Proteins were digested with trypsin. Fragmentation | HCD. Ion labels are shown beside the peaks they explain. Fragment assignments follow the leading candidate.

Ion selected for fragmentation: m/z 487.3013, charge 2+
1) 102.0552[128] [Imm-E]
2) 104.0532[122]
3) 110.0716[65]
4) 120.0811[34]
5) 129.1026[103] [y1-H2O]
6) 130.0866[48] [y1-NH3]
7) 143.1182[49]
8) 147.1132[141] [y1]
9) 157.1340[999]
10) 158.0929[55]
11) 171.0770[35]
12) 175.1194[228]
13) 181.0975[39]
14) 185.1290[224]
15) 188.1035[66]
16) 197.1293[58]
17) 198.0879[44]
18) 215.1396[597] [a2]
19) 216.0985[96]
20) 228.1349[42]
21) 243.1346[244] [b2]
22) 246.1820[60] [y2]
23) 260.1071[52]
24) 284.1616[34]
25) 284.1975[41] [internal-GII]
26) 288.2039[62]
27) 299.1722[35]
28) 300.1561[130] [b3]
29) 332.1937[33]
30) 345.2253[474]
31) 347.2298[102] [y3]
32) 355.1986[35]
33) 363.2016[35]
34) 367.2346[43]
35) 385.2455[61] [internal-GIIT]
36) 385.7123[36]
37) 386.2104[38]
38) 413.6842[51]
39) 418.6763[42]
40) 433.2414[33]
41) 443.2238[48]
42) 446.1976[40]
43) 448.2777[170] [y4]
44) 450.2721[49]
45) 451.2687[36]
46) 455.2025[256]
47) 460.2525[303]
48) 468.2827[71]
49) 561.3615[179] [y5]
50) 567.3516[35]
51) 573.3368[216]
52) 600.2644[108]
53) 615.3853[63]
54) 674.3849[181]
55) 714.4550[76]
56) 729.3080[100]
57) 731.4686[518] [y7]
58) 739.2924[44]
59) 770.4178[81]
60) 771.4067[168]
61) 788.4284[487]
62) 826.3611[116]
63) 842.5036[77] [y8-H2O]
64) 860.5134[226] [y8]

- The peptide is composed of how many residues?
  The peptide is 9 residues long.

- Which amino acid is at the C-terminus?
  K, that is, lysine.

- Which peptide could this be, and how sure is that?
  LEGIITTVK
P(correct): 99%